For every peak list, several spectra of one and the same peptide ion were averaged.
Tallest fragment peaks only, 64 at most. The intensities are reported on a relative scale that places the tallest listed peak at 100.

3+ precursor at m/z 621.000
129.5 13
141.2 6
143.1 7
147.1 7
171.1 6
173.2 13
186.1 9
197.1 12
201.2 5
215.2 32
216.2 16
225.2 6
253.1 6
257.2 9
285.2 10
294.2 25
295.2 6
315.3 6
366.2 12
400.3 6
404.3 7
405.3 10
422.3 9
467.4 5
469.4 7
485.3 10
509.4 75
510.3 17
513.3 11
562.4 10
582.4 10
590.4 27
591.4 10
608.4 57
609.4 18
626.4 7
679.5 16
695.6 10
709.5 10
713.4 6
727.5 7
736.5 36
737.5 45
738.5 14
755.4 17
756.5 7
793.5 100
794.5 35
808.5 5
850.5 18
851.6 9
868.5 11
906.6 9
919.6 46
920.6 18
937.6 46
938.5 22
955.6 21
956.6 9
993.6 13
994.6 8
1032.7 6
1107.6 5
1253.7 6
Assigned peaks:
m/z 147.1: y1
m/z 294.2: y2
m/z 422.3: y3
m/z 509.4: y4
m/z 608.4: y5
m/z 679.5: y6
m/z 736.5: y7
m/z 793.5: y8
m/z 906.6: y9
m/z 993.6: y10
m/z 755.4: b6
m/z 868.5: b7
m/z 955.6: b8
m/z 404.3: y3-H2O
m/z 405.3: y3-NH3
m/z 225.2: b2-H2O
m/z 737.5: b6-H2O
m/z 850.5: b7-H2O
m/z 937.6: b8-H2O
m/z 469.4: b8-H2O^2+
m/z 1107.6: b10-H2O
m/z 215.2: a2
m/z 727.5: a6
m/z 590.4: b5-H2O or y5-H2O
m/z 510.3: y4 M+1
m/z 609.4: y5 M+1
m/z 738.5: b6-H2O M+1
m/z 756.5: b6 M+1
m/z 794.5: y8 M+1
m/z 851.6: b7-H2O M+1
m/z 938.5: b8-H2O M+1
m/z 956.6: b8 M+1
m/z 994.6: y10 M+1
Assignment: EILDHFLSLGGAVSQFK (prob. 99%)
PTMs: none
Share of listed intensity explained: 70%
Order not fixed by the main ion series: E1-F6

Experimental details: The sample comes from Zea mays. Fragmentation method: HCD. Fragment tolerance: 0.5 m/z.